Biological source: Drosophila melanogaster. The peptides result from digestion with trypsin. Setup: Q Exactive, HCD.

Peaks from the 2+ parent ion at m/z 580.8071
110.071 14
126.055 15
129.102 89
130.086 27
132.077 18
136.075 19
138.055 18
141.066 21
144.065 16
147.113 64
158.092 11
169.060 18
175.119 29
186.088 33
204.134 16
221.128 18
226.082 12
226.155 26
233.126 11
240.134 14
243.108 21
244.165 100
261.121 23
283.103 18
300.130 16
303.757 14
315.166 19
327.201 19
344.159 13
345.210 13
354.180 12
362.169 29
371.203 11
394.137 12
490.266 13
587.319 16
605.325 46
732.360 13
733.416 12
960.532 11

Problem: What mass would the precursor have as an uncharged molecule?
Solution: Subtract 1.00728 from the m/z and multiply the result by 2: 1159.600 Da.

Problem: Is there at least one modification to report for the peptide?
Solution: No, there is none to report.

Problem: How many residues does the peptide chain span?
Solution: Peptide length = 10 residues.

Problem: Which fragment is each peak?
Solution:
y1-H2O	129.102
y1-NH3	130.086
imm(Y)	136.075
y1	147.113
a2	158.092
b2-NH3	169.060
b2	186.088
y2-H2O	226.155
int(PY-CO)	233.126
int(NQ)	243.108
y2	244.165
int(PY)	261.121
b3-NH3	283.103
b3	300.130
y3-H2O	327.201
int(PYT-H2O)	344.159
y3	345.210
int(PYT)	362.169
int(NQK)	371.203
y4-H2O	490.266
y5-H2O	587.319
y5	605.325
y6	733.416

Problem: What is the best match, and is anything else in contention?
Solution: ANNQKPYTPK, probability 0.99